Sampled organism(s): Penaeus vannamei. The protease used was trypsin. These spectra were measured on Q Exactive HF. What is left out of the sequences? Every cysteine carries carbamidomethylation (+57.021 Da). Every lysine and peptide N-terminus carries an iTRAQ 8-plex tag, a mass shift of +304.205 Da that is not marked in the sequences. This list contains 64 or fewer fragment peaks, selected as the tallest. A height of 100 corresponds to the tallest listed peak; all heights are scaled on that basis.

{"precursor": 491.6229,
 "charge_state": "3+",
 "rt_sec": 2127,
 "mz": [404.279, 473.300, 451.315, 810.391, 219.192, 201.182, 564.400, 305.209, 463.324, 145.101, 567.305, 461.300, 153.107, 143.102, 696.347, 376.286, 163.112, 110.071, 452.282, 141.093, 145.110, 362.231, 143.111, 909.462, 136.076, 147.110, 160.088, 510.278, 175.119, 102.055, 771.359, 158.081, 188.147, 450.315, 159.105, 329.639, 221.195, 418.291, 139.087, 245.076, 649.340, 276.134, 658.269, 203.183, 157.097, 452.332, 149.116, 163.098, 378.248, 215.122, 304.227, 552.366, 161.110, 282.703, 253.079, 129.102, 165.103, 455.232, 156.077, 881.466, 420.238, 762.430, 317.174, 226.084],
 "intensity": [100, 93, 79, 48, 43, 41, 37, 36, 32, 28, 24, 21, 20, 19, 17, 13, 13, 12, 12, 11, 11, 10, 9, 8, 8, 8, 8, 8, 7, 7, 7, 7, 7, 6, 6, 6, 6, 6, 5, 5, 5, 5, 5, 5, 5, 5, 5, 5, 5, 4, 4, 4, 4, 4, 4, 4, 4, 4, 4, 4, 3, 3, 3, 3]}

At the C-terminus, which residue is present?
Residue: lysine (K).

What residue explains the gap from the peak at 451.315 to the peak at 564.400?
Gap of 113.085 observed, consistent with residue mass 113.084 for leucine or isoleucine (L/I).

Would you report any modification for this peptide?
Modifications to report: none.

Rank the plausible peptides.
1) FDENVIK (98%)

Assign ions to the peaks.
immonium E at 102.055, y2^2+ at 282.703, whole tag at 305.209, y1 at 451.315, b1 at 452.282, y2 at 564.400, b2 at 567.305, b3 at 696.347, b4 at 810.391, a5 at 881.466, b5 at 909.462

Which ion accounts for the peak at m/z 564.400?
m/z 564.400, ion y2, the last 2 residues (IK), charge 1+.

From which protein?
Uncharacterized protein (C7M84_001252, A0A3R7MLI5), residues 507 to 513; the same sequence is also encoded elsewhere (other genes: 1).

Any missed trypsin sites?
No, none.

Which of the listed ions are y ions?
y1 and y2.